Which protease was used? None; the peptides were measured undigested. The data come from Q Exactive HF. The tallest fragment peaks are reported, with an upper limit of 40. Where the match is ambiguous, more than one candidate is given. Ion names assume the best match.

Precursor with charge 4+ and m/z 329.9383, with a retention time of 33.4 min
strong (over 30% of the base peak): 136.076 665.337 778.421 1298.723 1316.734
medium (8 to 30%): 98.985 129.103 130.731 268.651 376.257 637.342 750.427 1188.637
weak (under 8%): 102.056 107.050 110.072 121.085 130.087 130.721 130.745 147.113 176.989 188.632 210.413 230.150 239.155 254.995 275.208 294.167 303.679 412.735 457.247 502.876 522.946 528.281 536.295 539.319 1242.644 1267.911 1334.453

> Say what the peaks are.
{"102.056": "E immonium", "110.072": "H immonium", "129.103": "y1-H2O", "130.087": "y1-NH3", "136.076": "Y immonium", "147.113": "y1", "188.632": "y3²⁺", "230.150": "int. TK", "268.651": "b4²⁺", "275.208": "y2", "294.167": "b2", "376.257": "y3", "528.281": "int. RLEE", "536.295": "b4", "539.319": "y4", "637.342": "a5", "665.337": "b5", "750.427": "a6", "778.421": "b6", "1316.734": "prec"}

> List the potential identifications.
HRLEELYTKK
Confidence in the match: very high
Alternatives: n/a

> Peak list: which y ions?
y1, y2, y3 and y4.

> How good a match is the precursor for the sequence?
Against the calculated m/z of 329.9385, the error is -0.6 ppm.